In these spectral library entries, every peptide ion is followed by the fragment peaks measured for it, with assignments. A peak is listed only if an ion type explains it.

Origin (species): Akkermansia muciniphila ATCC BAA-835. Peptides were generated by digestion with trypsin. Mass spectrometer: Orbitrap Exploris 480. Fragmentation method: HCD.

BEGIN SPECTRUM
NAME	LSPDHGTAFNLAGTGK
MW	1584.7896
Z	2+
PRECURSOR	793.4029
m/z|intensidad %|asignación
110.071|12.7|imm. H
129.102|28.7|y1-H2O
147.113|6.0|y1
173.128|4.2|a2
186.123|4.3|y2-H2O
201.123|4.9|b2
204.134|16.6|y2
213.087|9.2|internal-PD
305.182|10.0|y3
350.145|9.7|internal-PDH
362.203|24.5|y4
433.240|15.3|y5
522.265|5.8|a5
546.325|5.7|y6
550.261|8.1|b5
578.299|8.5|y12-H2O²⁺
587.304|43.7|y12²⁺
644.816|7.0|y13²⁺
660.369|7.8|y7
684.338|27.7|y14-H2O²⁺
693.344|100.0|y14²⁺
708.329|4.3|b7
727.854|6.9|y15-H2O²⁺
736.859|34.7|y15²⁺
784.396|37.6|precursor-H2O²⁺
807.435|10.4|y8
878.473|10.6|y9
926.445|4.9|b9
979.520|13.4|y10
1036.542|41.6|y11
1040.479|7.9|b10
1153.565|7.3|b11
1173.602|10.7|y12
1224.602|7.9|b12
1281.624|4.2|b13
1288.632|5.3|y13
1385.690|5.4|y14
END SPECTRUM
Assignment confidence: near certain

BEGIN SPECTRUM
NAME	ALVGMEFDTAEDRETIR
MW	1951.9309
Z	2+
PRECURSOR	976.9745
m/z|intensidad %|asignación
157.134|31.1|a2
175.119|68.9|y1
185.128|43.1|b2
288.202|22.3|y2
341.217|8.5|b4
389.249|10.9|y3
518.293|10.5|y4
545.778|100.0|y9²⁺
601.297|8.4|b6
674.395|50.9|y5
676.826|21.6|y11²⁺
789.424|13.3|y6
835.376|10.7|y14²⁺
863.397|21.6|b8
876.405|8.9|y15-NH3²⁺
884.914|9.6|y15²⁺
967.967|31.7|precursor-H2O²⁺
968.464|78.0|precursor-NH3²⁺
1073.524|11.7|y9-NH3
1090.551|36.4|y9
1335.622|24.4|y11-NH3
1352.659|66.7|y11
1464.663|9.8|y12-NH3
1652.720|9.0|y14-NH3
END SPECTRUM
Assignment confidence: near certain

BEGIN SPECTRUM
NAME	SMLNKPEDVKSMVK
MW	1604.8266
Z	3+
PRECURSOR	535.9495
m/z|intensidad %|asignación
104.053|5.9|imm. M
129.102|100.0|y1-H2O
130.086|16.0|y1-NH3
147.113|20.7|y1
191.085|95.9|a2
219.080|41.7|b2
226.154|18.0|internal-KP
228.134|9.9|internal-LN
243.145|17.4|internal-NK
246.181|6.4|y2
315.203|9.8|internal-VKS
332.162|5.5|b3
346.211|23.7|y6²⁺
356.227|5.6|internal-LNK
441.196|5.6|internal-PEDV
463.257|6.0|y12³⁺
463.590|6.7|y12³⁺ isotope
464.253|24.2|y4
506.941|10.4|y13³⁺
516.773|21.5|y9²⁺
569.289|5.5|internal-PEDVK
572.311|5.5|y10-NH3²⁺
580.821|27.6|y10²⁺
629.330|6.0|y11-NH3²⁺
637.841|20.2|y11²⁺
685.877|11.5|y12-NH3²⁺
691.415|8.6|y6
694.383|59.8|y12²⁺
759.907|6.5|y13²⁺
760.402|6.8|y13²⁺ isotope
915.420|12.6|b8
935.478|6.6|y8
1014.519|9.2|y9-H2O
1032.540|94.5|y9
END SPECTRUM
Assignment confidence: near certain